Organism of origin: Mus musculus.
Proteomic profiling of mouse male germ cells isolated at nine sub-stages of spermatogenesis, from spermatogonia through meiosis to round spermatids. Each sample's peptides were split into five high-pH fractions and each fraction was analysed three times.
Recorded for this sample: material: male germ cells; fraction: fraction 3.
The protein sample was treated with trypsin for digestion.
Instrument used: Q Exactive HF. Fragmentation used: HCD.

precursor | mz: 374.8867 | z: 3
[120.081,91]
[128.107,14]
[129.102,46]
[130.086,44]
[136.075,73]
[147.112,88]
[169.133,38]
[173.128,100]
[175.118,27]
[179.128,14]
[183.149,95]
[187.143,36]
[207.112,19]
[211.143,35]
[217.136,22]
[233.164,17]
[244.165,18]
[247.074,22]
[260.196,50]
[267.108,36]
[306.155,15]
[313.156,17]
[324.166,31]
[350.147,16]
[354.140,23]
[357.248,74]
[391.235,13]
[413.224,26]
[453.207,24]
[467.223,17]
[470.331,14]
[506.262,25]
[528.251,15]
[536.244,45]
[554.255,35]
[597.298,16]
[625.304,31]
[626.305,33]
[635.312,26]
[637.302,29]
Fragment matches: y1 at 147.112; y2 at 260.196; y3 at 357.248; y3(2+) at 179.128; y4 at 470.331; b3 at 324.166; b4 at 453.207; b5 at 554.255; y1-18 at 129.102; y1-17 at 130.086; b3-18 at 306.155; b5-18 at 536.244; b6-18 at 635.312; internal-VHET at 467.223
Match: SVHETVLPIK, confident, 99%
PTMs: none
Explained intensity: 37%
Bond coverage: 7 of 9
Protein's organism: Mus musculus
Neutral mass: 1121.638 Da